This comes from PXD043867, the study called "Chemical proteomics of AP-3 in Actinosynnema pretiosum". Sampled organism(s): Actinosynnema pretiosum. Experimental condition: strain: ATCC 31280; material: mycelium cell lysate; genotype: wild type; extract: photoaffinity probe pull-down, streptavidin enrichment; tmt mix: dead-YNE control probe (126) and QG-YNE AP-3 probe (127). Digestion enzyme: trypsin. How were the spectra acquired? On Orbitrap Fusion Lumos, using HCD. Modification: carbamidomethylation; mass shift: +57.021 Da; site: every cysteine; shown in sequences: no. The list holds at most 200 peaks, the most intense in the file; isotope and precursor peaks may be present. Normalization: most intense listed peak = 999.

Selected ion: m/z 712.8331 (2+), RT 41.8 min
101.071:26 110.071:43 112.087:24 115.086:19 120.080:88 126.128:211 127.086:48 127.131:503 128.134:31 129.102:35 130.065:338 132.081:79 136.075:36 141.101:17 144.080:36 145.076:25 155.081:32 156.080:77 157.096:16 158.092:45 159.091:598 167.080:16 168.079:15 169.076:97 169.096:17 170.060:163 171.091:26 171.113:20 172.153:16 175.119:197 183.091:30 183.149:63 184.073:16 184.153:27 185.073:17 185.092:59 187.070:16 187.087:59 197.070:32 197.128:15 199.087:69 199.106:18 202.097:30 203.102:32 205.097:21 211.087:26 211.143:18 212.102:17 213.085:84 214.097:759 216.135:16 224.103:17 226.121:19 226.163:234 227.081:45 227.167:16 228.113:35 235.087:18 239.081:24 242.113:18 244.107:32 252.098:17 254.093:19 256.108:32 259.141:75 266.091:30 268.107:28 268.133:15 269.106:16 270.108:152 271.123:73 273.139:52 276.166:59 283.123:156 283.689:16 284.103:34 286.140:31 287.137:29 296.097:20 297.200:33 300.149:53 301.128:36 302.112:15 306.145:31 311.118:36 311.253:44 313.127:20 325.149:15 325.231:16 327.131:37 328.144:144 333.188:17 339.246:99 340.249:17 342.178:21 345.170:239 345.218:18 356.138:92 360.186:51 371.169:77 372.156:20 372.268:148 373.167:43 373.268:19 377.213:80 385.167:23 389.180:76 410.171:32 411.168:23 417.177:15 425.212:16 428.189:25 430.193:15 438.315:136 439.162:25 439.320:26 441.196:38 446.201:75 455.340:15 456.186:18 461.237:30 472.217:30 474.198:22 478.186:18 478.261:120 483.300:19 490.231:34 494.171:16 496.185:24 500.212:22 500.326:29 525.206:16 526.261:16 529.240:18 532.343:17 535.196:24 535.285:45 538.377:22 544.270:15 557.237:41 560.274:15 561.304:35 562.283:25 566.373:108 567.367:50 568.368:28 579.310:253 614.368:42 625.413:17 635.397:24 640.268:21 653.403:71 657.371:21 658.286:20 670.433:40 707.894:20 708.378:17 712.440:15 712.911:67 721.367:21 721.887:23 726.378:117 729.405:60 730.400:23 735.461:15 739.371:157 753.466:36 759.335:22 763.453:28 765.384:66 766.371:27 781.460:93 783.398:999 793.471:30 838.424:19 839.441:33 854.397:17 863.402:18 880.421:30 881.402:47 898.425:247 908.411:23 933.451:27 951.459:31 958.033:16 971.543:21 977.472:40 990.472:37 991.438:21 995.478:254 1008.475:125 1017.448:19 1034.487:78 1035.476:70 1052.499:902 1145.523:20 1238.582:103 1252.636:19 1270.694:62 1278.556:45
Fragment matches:
175.12  y1
276.17  y2
377.21  y3
478.26  y4
579.31  y5
726.38  y6
783.40  y7
898.43  y8
995.48  y9
1052.50  y10
1238.58  y11
373.17  b2
158.09  y1-NH3
259.14  y2-NH3
360.19  y3-NH3
461.24  y4-NH3
562.28  y5-NH3
765.38  y7-H2O
766.37  y7-NH3
880.42  y8-H2O
881.40  y8-NH3
977.47  y9-H2O
1034.49  y10-H2O
1035.48  y10-NH3
345.17  a2
127.09  int GP-CO
155.08  int GP
185.09  int PD-CO
203.10  int TT
205.10  int GF
213.09  int PD
244.11  int WG
270.11  int GPD
306.15  int GFT
327.13  int GPDG
417.18  int PDGF
456.19  int WGPD
112.09  imm R-NH3
120.08  imm F
159.09  imm W
Sequence: WWGPDGFTTTTR (confident)
Modified residues: none
Calculated monoisotopic mass: 1423.6521 Da
Mass error: -0.3 ppm
Explained intensity: 42%
Cleavages seen: 11 of 11
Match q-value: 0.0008
From protein: SRPBCC family protein (KCV87_00420, A0AA45R794)
Position in protein: 26-37
Observed mass: 1423.652 Da
Order taken from the database: none